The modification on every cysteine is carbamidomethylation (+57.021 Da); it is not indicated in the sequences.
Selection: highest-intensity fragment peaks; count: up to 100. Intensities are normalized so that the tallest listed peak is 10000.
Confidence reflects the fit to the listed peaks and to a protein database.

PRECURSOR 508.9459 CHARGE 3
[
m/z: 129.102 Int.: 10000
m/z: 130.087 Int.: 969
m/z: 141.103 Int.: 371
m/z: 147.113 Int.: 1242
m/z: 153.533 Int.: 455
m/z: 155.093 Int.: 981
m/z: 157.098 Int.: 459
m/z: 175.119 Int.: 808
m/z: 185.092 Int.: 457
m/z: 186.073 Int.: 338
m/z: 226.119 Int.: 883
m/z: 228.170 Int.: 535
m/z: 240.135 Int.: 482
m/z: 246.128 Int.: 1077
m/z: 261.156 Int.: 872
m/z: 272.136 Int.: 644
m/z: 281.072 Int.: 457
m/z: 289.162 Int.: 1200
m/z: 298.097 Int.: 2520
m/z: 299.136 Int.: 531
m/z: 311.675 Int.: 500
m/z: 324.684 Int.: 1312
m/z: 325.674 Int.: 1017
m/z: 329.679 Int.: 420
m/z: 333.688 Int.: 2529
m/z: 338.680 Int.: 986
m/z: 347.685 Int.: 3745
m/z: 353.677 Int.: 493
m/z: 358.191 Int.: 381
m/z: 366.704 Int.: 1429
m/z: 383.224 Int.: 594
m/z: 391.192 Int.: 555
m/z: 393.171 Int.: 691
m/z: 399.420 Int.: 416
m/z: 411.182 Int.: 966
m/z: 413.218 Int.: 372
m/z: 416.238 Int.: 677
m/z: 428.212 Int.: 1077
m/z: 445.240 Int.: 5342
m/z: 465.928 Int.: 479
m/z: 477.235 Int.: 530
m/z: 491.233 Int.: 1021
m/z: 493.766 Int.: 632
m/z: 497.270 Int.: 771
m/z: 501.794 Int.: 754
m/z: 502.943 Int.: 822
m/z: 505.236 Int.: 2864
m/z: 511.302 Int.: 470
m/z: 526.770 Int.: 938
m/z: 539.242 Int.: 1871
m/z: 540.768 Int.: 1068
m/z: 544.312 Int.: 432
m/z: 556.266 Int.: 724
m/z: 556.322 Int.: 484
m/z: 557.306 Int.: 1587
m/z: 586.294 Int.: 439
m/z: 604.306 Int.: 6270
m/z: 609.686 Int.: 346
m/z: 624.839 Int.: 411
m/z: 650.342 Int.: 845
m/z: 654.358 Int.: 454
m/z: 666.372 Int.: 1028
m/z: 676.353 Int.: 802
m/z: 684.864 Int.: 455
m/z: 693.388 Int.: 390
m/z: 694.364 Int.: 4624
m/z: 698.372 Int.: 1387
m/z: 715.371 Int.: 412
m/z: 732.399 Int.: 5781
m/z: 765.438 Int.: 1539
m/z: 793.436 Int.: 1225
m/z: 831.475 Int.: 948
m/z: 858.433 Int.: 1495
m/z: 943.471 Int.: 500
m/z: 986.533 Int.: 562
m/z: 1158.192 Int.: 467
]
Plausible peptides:
#1 EARVTHVKVSENR, 0.99
Mods: none; Mass error: -0.6 ppm; Share of listed intensity explained: 42%; Bonds covered: 7 of 12; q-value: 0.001; Organism: Trichoplusia ni; Observed mass: 1523.816 Da; Order not fixed by the main ion series: E1-T5, S10-E11
Fragment annotation: 175.119 is y1, 272.136 is y2-17, 289.162 is y2, 338.680 is b6-18(2+), 347.685 is b6(2+), 358.191 is y6-17(2+), 366.704 is y6(2+), 416.238 is y7(2+), 501.794 is b9-18(2+), 502.943 is p-18(3+), 505.236 is y4, 557.306 is b5, 586.294 is y5-18, 604.306 is y5, 654.358 is y11-17(2+), 666.372 is a6, 676.353 is b6-18, 694.364 is b6, 715.371 is y6-17, 732.399 is y6, 765.438 is a7, 793.436 is b7, 831.475 is y7

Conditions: This sample is of Trichoplusia ni origin. Enzyme used for proteolysis: Asp-N. Tandem mass spectra were obtained on Orbitrap Exploris 480 by means of HCD fragmentation.